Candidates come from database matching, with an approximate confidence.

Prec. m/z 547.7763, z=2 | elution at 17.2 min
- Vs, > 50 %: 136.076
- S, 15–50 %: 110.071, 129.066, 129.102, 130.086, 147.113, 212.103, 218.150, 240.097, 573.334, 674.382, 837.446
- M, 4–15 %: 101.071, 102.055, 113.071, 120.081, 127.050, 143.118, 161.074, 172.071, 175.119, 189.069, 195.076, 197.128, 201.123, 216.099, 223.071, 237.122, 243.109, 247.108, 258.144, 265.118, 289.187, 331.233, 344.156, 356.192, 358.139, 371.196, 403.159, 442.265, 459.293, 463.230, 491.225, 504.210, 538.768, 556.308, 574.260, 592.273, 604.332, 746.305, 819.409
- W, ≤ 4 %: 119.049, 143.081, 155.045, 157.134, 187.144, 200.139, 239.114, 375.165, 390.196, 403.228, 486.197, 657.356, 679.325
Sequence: Q[Deamidated]QYTNQLAK (more likely than not); alternatively QQ[Deamidated]YTNQLAK (less likely)
The peaks do not settle the modification site.
Protein match: Syntaxin-7 (STX7, O15400)
Species: Homo sapiens
Ion assignments, assuming the first:
101.07 imm Q
102.06 a1
129.10 y1-H2O
130.09 y1-NH3
136.08 imm Y
147.11 y1
200.14 y2-H2O
201.12 y2-NH3
216.10 internal-TN
218.15 y2
237.12 internal-YT-CO
240.10 b2-H2O
243.11 internal-NQ
247.11 internal-YT-H2O
265.12 internal-YT
331.23 y3
344.16 internal-TNQ
356.19 internal-NQL
403.16 b3-H2O
442.27 y4-NH3
459.29 y4
504.21 b4-H2O
538.77 p-H2O 2+
556.31 y5-NH3
573.33 y5
657.36 y6-NH3
674.38 y6
746.31 b6-H2O
837.45 y7

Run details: Sample organism: Homo sapiens. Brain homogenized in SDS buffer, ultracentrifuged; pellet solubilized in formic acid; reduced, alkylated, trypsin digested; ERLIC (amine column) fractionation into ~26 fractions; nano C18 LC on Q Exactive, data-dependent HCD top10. Experimental condition: run type: fraction series; material: post-mortem brain tissue; clinical group: dementia; fraction: ERLIC fraction 07. Peptides were produced with trypsin as the protease. Fragmentation mode: HCD.